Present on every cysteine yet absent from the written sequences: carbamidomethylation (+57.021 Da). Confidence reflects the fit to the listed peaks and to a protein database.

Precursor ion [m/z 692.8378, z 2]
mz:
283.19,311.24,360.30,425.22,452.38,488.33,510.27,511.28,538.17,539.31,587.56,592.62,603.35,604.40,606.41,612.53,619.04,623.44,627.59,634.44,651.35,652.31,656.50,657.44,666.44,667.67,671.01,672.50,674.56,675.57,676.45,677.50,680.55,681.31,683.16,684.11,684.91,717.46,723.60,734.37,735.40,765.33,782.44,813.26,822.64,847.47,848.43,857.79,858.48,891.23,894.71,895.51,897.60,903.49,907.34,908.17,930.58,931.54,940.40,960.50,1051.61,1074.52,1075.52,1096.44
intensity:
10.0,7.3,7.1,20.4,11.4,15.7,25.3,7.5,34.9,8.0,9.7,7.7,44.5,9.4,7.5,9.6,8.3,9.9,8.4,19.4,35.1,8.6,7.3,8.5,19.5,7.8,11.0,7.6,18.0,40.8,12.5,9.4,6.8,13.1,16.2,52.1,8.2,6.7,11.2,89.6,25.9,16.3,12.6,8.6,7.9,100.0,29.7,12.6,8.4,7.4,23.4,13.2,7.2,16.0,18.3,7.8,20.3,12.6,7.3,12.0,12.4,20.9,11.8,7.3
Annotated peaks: 360.30 is y3 +ANR, 488.33 is y4 +Q, 603.35 is y5 +D, 734.37 is y6 +M, 847.47 is y7 +L, 960.50 is y8 +I, 1074.52 is y9 +N, 311.24 is b2 +YF, 425.22 is b3 +N, 651.35 is b5 +IL, 782.44 is b6 +M, 897.60 is b7 +D, 1096.44 is b9 +QA, 717.46 is y6-NH3, 634.44 is b5-NH3, 765.33 is b6-NH3, 283.19 is a2, 510.27 is a4, 623.44 is a5, 538.17 is b4 or y9++, 684.11 is precursor-H2O++, 604.40 is y5 13C, 652.31 is b5 13C, 735.40 is y6 13C, 848.43 is y7 13C, 1075.52 is y9 13C
Sequences that fit:
1. YFNILMDQANR, secure, 99%
Modifications: none | Monoisotopic mass: 1383.6605 Da | Precursor error: +0.4 ppm | Share of listed intensity explained: 59% | Bonds covered: 8 of 10 | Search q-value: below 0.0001 | From protein: BAR domain-containing protein (A0A8W8KF63) | Residues the ladder does not order: Y1-F2, N10-R11

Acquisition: organism=Magallana gigas. Sample details: material: gill mitochondria; extract: phosphoprotein-enriched mitochondrial proteins. The proteins were cleaved with trypsin. Fragments were measured at unit resolution, so match them within 0.5 m/z.